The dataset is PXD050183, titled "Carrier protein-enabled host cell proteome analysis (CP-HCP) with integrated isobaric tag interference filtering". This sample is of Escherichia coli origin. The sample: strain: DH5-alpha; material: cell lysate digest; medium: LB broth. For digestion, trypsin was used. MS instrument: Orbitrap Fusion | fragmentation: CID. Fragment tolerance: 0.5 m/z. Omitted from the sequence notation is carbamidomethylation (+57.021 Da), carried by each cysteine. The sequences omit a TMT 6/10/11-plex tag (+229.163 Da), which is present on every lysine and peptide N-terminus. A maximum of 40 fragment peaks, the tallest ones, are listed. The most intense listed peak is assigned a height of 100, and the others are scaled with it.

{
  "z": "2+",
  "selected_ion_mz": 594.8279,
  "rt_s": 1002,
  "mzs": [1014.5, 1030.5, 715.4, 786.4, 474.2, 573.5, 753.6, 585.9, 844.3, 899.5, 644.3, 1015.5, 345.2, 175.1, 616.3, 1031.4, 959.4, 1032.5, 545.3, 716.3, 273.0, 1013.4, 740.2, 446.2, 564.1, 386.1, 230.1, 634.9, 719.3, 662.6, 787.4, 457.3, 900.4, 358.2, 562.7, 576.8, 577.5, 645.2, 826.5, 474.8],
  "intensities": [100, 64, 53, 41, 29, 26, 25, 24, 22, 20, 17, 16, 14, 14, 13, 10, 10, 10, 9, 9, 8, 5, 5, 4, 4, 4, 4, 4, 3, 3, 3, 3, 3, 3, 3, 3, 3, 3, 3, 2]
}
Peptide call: DEVAAALDR (confident)
PTMs: only the fixed ones
Cleavages seen: 7 of 8
Source protein: Trehalose-6-phosphate synthase (otsA, P31677)
Residues: 407-415
Measured neutral mass: 1187.641 Da
Annotated peaks: 175.1 y(1) | 616.3 y(6) | 715.4 y(7) | 358.2 y(7)^2 | 844.3 y(8) | 345.2 b(1) | 644.3 b(4) | 786.4 b(6) | 899.5 b(7) | 1014.5 b(8) | 386.1 y(3)-NH3 | 826.5 y(8)-H2O | 446.2 a(2) | 273.0 y(2)-NH3 or y(5)^2 | 474.2 b(2) or y(4) | 545.3 y(5) or a(3) | 585.9 precursor-H2O^2 | 645.2 b(4) M+1 | 716.3 y(7) M+1 | 787.4 b(6) M+1 | 900.4 b(7) M+1 | 1015.5 b(8) M+1